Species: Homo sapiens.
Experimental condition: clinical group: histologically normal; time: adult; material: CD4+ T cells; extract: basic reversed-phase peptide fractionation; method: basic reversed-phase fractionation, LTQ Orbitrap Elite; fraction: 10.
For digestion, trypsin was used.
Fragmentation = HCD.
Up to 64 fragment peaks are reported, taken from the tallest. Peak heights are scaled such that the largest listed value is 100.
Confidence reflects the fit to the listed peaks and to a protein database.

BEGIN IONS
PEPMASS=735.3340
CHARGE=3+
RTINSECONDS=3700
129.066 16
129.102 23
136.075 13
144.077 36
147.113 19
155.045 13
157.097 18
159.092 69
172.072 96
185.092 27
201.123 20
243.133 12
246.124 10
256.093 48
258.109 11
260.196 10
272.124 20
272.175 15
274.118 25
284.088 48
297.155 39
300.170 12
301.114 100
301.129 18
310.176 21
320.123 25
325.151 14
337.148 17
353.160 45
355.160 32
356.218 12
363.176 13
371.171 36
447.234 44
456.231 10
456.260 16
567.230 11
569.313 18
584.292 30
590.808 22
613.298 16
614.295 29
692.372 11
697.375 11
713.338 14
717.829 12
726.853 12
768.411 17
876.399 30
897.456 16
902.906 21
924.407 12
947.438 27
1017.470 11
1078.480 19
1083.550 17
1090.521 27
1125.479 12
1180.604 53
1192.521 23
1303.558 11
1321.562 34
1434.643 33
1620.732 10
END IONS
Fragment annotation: y(1)-H2O (129.102) | imm. Y (136.075) | a(1) (144.077) | y(1) (147.113) | internal PS-CO (157.097) | imm. W (159.092) | b(1) (172.072) | internal PS (185.092) | internal LE (243.133) | internal SW-CO (246.124) | internal WL-CO (272.175) | internal SW (274.118) | b(2)-NH3 (284.088) | internal WL (300.170) | b(2) (301.114) | internal HY (301.129) | y(2) (310.176) | internal PSW-H2O (353.160) | internal PSW (371.171) | y(3) (447.234) | internal YEHH (567.230) | y(4) (584.292) | internal PSWLE (613.298) | y(5) (713.338) | y(11)(2+) (717.829) | y(6) (876.399) | y(14)(2+) (902.906) | y(7) (947.438) | y(8) (1078.480) | y(9) (1192.521) | y(10)-H2O (1303.558) | y(10) (1321.562) | y(11) (1434.643)
Interpretation: (carb)-QEVPSWLENMAYEHHYK
Confidence: 0.99
Modified residues: carbamylation on the N-terminus
Calculated mass: 2202.9793 Da
Mass error: +0.4 ppm
Stretches of unproven order: P4-W6